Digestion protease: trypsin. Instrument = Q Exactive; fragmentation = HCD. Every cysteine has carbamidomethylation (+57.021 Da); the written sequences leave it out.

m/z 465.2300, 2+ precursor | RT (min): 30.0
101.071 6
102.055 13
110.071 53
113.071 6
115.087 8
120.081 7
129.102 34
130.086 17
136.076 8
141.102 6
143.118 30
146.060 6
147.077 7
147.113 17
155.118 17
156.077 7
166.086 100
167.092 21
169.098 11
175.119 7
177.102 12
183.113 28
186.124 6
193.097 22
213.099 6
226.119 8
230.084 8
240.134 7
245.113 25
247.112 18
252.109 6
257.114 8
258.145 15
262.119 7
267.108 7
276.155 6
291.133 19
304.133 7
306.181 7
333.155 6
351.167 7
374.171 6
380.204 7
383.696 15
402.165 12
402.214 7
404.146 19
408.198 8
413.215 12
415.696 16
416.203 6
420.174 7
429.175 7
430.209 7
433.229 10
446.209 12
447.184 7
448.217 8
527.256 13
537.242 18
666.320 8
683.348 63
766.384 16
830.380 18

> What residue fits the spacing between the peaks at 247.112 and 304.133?
The distance between the peaks is 57.021, which fits the residue mass of glycine (G), 57.021.

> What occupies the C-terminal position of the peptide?
The residue is lysine (K).

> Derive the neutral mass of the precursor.
It comes to 928.445 Da, via (m/z − 1.00728) × 2.

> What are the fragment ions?
y1 +K (147.113), y2 +E (276.155), y3 +H (413.215), y4 +N (527.256), y6 +GV (683.348), y7 +M(+15.99) (830.380), y7²⁺ (415.696), b2 +VM(+15.99) (247.112), b3 +G (304.133), y1-H2O (129.102), y1-NH3 (130.086), y2-H2O (258.145), y6-NH3 (666.320), y7-CH4SO (766.384), y7-CH4SO²⁺ (383.696), b2-CH4SO (183.113), b3-CH4SO (240.134), precursor-CH4SO²⁺ (433.229), GVNH internal (408.198), Imm-E (102.055), Imm-H (110.071)

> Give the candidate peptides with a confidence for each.
VM(+15.99)GVNHEK
How sure: 0.99

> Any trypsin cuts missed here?
There are none.

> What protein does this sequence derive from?
Glyceraldehyde-3-phosphate dehydrogenase (GAPDH, P04406), residues 132 to 139.

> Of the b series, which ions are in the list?
b2 and b3.